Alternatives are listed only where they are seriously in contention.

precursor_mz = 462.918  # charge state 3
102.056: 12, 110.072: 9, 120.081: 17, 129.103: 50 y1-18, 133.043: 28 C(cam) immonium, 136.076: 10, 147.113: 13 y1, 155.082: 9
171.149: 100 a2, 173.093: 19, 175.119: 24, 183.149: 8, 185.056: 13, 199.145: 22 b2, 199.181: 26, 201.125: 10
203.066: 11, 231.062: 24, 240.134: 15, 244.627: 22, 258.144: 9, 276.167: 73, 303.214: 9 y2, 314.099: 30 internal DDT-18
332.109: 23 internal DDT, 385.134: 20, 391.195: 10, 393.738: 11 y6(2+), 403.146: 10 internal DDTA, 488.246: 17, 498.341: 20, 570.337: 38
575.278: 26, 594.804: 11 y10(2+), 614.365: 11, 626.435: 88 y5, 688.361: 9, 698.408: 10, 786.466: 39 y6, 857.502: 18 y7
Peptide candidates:
1) VVDDTAC(cam)PLLRK | confident, 99%
Monoisotopic mass: 1385.7337 Da | Explained intensity: 49% | From protein: Choline transporter-like protein 2 (Slc44a2, Q8BY89) | Protein positions: 395-406 | Protein's organism: Mus musculus | Precursor neutral mass: 1385.732 Da | Residues whose order the peaks leave open: D3-T5, P8-L10

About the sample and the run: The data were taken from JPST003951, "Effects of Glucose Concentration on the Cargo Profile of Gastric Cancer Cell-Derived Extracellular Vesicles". The material is from Mus musculus. Conditions of this sample: strain: GAN-KP gastric cancer cells; material: extracellular vesicles from conditioned medium. The protease here was trypsin. Instrument for these spectra: Q Exactive.